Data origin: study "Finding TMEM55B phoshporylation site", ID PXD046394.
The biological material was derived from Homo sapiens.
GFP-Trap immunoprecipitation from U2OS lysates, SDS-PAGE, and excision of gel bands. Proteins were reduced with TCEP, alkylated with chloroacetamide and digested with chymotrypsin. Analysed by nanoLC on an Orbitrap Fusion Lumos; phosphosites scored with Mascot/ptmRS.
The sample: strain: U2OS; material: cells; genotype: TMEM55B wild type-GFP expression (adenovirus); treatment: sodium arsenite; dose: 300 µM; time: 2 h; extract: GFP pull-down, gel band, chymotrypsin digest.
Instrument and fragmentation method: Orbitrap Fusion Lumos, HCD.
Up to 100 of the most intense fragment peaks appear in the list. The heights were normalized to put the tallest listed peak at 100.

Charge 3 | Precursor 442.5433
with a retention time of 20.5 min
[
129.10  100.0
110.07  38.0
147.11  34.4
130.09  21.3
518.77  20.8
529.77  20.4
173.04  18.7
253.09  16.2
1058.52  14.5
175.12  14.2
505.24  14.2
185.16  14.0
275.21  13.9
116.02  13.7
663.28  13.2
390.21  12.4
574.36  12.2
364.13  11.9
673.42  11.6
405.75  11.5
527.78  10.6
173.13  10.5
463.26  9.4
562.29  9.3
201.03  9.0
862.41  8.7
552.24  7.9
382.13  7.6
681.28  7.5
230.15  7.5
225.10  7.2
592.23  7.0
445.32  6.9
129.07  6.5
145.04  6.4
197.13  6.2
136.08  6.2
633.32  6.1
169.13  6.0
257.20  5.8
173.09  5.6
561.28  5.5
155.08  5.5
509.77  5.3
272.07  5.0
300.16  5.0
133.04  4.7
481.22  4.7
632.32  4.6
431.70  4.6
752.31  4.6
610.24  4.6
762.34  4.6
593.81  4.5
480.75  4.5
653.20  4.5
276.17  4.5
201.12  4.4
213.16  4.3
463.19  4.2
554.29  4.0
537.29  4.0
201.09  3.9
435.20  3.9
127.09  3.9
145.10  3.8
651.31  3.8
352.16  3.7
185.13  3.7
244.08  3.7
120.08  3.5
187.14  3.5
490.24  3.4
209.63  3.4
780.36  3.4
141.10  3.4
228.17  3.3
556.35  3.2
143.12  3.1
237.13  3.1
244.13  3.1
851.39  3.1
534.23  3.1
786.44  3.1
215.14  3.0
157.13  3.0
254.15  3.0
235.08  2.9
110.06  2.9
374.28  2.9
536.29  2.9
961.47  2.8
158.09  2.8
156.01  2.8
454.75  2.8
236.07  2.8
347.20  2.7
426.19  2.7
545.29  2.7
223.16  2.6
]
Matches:
1. C(+39.99)GAEDHVEAVKK, probability 0.75
2. other, probability 0.25
Peak labels:
110.07: immonium H
116.02: a1
129.10: y1-H2O
130.09: y1-NH3
147.11: y1
173.04: a2
201.03: b2
223.16: y4++
244.08: a3
257.20: y2-H2O
272.07: b3
275.21: y2
300.16: internal VEA
352.16: internal DHV
364.13: internal EDH-H2O
374.28: y3
382.13: internal EDH
405.75: y7++
445.32: y4
454.75: y8-NH3++
463.26: y8++
518.77: y9-H2O++
527.78: y9++
554.29: y10-H2O++
556.35: y5-H2O
574.36: y5
653.20: b6
673.42: y6